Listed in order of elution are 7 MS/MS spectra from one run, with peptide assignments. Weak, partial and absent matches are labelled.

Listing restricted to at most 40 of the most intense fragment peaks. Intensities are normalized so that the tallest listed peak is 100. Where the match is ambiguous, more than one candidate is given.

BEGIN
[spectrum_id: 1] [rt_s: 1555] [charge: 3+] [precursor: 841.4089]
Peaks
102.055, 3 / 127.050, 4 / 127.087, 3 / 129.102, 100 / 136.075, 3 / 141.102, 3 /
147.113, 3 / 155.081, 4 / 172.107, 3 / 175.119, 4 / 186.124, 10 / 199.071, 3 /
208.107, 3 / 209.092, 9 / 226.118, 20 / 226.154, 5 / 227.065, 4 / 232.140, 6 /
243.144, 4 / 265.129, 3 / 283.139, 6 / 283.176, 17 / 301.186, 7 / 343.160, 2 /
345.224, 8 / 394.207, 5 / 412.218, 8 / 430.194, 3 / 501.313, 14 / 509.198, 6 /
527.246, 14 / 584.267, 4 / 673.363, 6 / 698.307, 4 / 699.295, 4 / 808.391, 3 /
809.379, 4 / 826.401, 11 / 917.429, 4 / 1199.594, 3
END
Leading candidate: none found

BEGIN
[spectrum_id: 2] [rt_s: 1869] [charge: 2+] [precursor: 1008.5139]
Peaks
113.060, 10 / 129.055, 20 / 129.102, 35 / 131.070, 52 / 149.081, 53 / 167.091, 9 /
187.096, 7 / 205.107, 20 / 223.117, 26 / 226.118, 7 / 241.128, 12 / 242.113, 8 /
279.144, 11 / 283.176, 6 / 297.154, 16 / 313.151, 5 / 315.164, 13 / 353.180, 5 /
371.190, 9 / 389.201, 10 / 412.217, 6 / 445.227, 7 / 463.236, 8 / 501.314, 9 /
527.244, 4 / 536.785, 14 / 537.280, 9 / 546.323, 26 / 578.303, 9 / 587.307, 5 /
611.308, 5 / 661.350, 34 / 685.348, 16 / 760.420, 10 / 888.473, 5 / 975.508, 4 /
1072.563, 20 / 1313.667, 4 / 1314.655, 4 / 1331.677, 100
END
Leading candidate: no reliable match

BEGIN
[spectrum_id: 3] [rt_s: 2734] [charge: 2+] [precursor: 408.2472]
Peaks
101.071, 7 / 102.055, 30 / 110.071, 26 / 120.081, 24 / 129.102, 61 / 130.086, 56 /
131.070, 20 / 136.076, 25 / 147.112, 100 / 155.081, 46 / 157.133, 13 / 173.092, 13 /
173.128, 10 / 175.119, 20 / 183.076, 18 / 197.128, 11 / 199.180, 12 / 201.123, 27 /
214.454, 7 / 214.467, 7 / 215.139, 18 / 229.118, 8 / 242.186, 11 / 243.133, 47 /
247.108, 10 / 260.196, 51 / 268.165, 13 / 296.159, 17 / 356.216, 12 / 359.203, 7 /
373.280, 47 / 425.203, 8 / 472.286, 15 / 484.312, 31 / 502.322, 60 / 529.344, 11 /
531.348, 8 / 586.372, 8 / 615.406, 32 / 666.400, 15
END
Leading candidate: EALELLK
Certainty: 90%
Alternative assignments: -
Bond coverage: 5 of 6; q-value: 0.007; Residues the ladder does not order: E1-A2
Marked peaks: y1 +K = 147.11 | y2 +L = 260.20 | y3 +L = 373.28 | y4 +E = 502.32 | y5 +L = 615.41 | y1-H2O = 129.10 | y1-NH3 = 130.09 | y2-H2O = 242.19 | y4-H2O = 484.31 | b2-H2O = 183.08 | b3-H2O = 296.16 | b4-H2O = 425.20 | a1 = 102.06 | a2 = 173.09 | int(LE-CO) = 215.14 | int(LE) = 243.13 | int(LEL) = 356.22

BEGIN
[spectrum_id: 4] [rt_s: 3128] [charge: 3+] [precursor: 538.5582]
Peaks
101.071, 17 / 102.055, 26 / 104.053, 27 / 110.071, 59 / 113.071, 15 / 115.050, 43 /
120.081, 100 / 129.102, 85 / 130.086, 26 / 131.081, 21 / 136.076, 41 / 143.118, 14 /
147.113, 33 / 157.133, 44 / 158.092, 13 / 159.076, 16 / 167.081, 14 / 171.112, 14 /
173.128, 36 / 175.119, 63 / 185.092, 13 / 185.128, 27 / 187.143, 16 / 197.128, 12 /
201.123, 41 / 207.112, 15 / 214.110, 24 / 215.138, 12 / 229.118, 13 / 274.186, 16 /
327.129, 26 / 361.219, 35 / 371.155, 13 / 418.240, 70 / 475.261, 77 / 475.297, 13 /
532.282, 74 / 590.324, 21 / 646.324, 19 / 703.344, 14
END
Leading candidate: unknown

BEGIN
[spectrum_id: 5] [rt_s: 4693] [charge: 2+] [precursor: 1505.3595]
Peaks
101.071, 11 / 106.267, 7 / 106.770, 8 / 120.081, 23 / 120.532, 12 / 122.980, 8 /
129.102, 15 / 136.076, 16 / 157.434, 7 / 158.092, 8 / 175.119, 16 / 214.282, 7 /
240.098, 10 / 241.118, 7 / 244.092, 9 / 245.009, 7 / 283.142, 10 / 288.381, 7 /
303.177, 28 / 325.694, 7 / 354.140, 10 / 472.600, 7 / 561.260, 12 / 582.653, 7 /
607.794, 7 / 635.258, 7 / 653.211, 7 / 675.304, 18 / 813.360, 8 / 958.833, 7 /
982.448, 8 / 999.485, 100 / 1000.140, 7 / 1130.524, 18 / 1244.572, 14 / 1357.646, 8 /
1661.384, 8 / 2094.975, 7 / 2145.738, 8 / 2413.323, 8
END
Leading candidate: no confident match

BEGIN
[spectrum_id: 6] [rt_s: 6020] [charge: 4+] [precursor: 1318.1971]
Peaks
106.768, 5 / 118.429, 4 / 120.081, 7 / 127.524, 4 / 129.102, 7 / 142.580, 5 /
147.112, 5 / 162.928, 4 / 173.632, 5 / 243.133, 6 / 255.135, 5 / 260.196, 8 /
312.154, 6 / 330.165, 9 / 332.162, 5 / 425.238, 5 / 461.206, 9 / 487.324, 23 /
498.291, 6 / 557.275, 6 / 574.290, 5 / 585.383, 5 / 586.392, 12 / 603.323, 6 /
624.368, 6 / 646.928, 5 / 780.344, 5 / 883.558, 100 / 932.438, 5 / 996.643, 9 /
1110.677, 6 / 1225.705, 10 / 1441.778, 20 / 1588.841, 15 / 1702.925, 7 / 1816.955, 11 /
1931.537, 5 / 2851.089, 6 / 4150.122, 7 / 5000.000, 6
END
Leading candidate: unidentified

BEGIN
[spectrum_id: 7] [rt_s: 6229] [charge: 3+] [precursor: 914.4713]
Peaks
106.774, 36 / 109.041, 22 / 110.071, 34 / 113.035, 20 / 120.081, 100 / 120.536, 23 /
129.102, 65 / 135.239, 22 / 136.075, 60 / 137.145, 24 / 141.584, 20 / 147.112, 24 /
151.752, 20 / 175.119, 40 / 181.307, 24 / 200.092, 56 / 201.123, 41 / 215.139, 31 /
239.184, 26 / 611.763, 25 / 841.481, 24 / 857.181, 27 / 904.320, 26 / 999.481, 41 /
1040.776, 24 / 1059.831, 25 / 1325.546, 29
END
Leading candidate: unknown

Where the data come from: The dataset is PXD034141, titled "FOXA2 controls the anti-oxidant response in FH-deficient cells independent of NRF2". In terms of species, the sample is from Mus musculus. Experimental condition: strain: Fh1-/- clone 1 cell line; material: cells; genotype: Fh1 knockout; time: 48 hours culture; extract: RIME immunoprecipitation, on-bead tryptic digest. Digest: trypsin. Spectra were recorded on Q Exactive HF using HCD fragmentation.